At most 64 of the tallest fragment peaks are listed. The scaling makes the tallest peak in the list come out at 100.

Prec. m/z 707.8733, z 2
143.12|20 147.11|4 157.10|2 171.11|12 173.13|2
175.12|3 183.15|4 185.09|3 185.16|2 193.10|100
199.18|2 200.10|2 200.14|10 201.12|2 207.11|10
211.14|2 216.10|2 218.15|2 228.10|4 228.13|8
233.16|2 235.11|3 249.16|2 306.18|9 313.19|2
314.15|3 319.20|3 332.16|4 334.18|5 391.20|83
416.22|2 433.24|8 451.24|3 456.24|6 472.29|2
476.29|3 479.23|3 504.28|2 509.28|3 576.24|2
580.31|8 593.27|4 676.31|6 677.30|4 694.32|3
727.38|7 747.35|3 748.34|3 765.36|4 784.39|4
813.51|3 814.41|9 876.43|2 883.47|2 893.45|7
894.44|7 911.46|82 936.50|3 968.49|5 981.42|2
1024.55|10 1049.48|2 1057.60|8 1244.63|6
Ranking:
* (cam)-GLYLPSFFNTAK (likely)
Precursor neutral mass: 1413.732 Da
Fragment ions:
143.12|20 [?] 147.11|4 [y1+] 157.10|2 [internal-PS-CO] 171.11|12 [?] 173.13|2 [?]
175.12|3 [?] 183.15|4 [internal-LP-CO] 185.09|3 [internal-PS] 185.16|2 [?] 193.10|100 [?]
199.18|2 [?] 200.10|2 [?] 200.14|10 [a2+] 201.12|2 [y2-NH3+] 207.11|10 [internal-SF-CO]
211.14|2 [internal-LP] 216.10|2 [internal-NT] 218.15|2 [y2+] 228.10|4 [?] 228.13|8 [b2+]
233.16|2 [?] 235.11|3 [internal-SF] 249.16|2 [?] 306.18|9 [?] 313.19|2 [?]
314.15|3 [internal-PSF-H2O] 319.20|3 [y3+] 332.16|4 [internal-PSF] 334.18|5 [?] 391.20|83 [b3+]
416.22|2 [y4-NH3+] 433.24|8 [y4+] 451.24|3 [?] 456.24|6 [y8++] 472.29|2 [?]
476.29|3 [a4+] 479.23|3 [internal-PSFF] 504.28|2 [b4+] 509.28|3 [?] 576.24|2 [?]
580.31|8 [y5+] 593.27|4 [internal-PSFFN] 676.31|6 [?] 677.30|4 [?] 694.32|3 [internal-PSFFNT]
727.38|7 [y6+] 747.35|3 [?] 748.34|3 [?] 765.36|4 [?] 784.39|4 [?]
813.51|3 [?] 814.41|9 [y7+] 876.43|2 [?] 883.47|2 [?] 893.45|7 [y8-H2O+]
894.44|7 [y8-NH3+] 911.46|82 [y8+] 936.50|3 [?] 968.49|5 [?] 981.42|2 [?]
1024.55|10 [y9+] 1049.48|2 [?] 1057.60|8 [?] 1244.63|6 [?]

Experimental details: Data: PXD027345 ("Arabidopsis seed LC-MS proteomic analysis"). The sample was sourced from Arabidopsis thaliana. Sample conditions: strain: Columbia-0; material: germinating seeds; genotype: wild type; extract: total protein, chloroform/methanol precipitation, tryptic digest. Proteins were cut into peptides with trypsin. For these measurements the instrument was Q Exactive HF and fragmentation was done by HCD.